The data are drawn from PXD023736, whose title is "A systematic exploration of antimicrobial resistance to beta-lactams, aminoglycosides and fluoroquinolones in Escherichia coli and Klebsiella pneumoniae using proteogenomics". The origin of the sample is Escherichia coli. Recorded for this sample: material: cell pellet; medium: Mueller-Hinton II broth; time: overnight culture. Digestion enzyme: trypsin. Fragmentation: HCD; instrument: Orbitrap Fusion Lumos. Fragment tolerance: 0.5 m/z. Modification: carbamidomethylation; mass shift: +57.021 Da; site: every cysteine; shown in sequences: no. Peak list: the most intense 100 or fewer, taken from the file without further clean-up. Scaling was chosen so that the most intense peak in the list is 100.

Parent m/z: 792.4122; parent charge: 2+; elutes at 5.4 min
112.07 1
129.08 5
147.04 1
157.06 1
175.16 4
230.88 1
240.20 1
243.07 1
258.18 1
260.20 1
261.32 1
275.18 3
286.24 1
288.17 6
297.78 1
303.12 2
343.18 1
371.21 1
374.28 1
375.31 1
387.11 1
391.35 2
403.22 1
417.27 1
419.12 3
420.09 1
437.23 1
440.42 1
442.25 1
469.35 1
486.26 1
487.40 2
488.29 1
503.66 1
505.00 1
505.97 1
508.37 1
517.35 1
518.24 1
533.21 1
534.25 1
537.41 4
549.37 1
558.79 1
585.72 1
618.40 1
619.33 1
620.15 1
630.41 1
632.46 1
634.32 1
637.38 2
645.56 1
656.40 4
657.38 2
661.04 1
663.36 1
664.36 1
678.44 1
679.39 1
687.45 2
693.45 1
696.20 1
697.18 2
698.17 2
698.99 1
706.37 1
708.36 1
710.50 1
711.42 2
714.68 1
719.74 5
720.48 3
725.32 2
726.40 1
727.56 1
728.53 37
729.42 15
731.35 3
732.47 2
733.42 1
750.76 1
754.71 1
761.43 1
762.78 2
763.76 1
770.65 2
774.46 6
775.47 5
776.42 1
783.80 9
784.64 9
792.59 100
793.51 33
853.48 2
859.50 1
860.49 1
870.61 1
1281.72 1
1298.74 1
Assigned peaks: {"719.74": "b11++", "731.35": "y6", "725.32": "b5", "303.12": "y2", "853.48": "b6", "147.04": "y1", "859.50": "y7", "634.32": "y5", "726.40": "b5 13C", "708.36": "b5-NH3", "533.21": "y4", "1298.74": "y10", "258.18": "a2"}
Leading candidate: REFYEKPTTERK
Reliability: firm
Mods: none
Monoisotopic mass: 1582.8104 Da
Intensity explained: 7%
Backbone bonds with an ion: 7 of 11
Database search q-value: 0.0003
Species: Escherichia coli
Order taken from the database: R1-E2, F3-E5, T9-E10